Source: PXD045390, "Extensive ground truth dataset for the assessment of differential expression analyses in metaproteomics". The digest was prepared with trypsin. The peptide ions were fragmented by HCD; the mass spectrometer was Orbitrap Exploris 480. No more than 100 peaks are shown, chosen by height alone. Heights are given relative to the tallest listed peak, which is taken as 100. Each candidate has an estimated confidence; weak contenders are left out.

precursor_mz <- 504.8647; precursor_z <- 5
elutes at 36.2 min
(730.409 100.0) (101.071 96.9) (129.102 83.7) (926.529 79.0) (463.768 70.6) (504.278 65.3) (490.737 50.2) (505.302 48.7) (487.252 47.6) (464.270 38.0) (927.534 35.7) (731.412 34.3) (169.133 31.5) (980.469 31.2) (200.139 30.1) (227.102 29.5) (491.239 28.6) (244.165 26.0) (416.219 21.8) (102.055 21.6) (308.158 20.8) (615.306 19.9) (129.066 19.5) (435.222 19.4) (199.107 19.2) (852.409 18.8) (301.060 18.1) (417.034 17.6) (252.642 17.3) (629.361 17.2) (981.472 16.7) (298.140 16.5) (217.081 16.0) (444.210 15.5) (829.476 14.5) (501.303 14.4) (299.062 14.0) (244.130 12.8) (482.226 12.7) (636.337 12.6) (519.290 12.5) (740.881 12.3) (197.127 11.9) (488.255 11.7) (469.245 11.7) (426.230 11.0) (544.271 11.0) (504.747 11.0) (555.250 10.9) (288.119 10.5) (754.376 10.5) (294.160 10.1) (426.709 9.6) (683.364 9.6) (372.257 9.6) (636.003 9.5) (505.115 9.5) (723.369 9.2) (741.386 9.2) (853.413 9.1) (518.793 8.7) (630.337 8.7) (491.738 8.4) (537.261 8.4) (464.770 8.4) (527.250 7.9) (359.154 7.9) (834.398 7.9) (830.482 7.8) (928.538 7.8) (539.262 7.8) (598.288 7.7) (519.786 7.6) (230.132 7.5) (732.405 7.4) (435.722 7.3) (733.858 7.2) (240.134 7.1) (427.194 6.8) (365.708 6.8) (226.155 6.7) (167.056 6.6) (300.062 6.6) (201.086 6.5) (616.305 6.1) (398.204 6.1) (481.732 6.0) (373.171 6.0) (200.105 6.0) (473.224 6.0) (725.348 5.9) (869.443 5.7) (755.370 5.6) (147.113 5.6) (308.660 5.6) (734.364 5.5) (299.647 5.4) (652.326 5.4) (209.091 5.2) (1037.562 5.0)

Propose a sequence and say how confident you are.
1. AKSEAQPEAKPEAEQPVTQEKPK, probability 0.99

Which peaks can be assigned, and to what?
ion	m/z
Imm-Q	101.07
Imm-E	102.06
y1-H2O	129.10
y1	147.11
int(PV-CO)	169.13
int(PV)	197.13
int(PE-CO)	199.11
int(AQ)	200.11
b2	200.14
int(EA)	201.09
int(PE-H2O)	209.09
int(SE)	217.08
y2-H2O	226.16
int(PE)	227.10
b5(2+)	244.13
y2	244.17
int(SEA)	288.12
int(PEA)	298.14
b6-NH3(2+)	299.65
b6(2+)	308.16
b6(2+) isotope	308.66
int(TQE)	359.15
y6(2+)	365.71
y3	372.26
b4-H2O	398.20
b4	416.22
y8(2+)	463.77
y8(2+) isotope	464.27
y8(2+) 2nd isotope	464.77
b5-H2O	469.25
b5	487.25
b5 isotope	488.26
y4	501.30
y9-H2O(2+)	518.79
y9-NH3(2+)	519.29
b6-NH3	598.29
b6	615.31
b6 isotope	616.31
y5	629.36
y17(3+)	636.00
y17(3+) isotope	636.34
int(PEAKPE)	652.33
b14-NH3(2+)	725.35
y6	730.41
y6 isotope	731.41
b14(2+)	733.86
b14(2+) isotope	734.36
y13(2+)	740.88
y13(2+) isotope	741.39
y7	829.48
y7 isotope	830.48
y8	926.53
y8 isotope	927.53
y8 2nd isotope	928.54
y9-NH3	1037.56